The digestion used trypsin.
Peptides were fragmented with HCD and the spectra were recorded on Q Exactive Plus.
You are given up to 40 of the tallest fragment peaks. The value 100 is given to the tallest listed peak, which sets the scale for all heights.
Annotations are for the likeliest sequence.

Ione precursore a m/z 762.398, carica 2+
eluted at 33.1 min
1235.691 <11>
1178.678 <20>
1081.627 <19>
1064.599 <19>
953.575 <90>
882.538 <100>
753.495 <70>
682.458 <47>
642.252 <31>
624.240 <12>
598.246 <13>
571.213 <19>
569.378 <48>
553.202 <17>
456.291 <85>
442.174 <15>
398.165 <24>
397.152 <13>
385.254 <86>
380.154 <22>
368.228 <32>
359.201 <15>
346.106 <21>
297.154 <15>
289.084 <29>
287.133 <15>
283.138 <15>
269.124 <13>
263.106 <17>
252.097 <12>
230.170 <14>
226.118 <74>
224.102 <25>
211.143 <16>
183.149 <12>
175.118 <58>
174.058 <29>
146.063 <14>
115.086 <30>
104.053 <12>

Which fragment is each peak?
175.118 is y1 +R, 385.254 is y3 +PL, 456.291 is y4 +A, 569.378 is y5 +L, 682.458 is y6 +L, 753.495 is y7 +A, 882.538 is y8 +E, 953.575 is y9 +A, 1081.627 is y10 +Q, 1178.678 is y11 +P, 174.058 is b1 +[Acetyl]-M, 289.084 is b2 +D, 346.106 is b3 +G, 571.213 is b5 +PQ, 642.252 is b6 +A, 368.228 is y3-NH3, 1064.599 is y10-NH3, 553.202 is b5-H2O, 624.240 is b6-H2O, 146.063 is a1, 183.149 is int. PL-CO, 211.143 is int. PL, 226.118 is int. PQ, 283.138 is int. GPQ, 297.154 is int. PQA, 398.165 is int. DGPQ, 104.053 is immonium M

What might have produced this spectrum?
{"[Acetyl]-MDGPQAEALLAPLR": "firm, 99%"}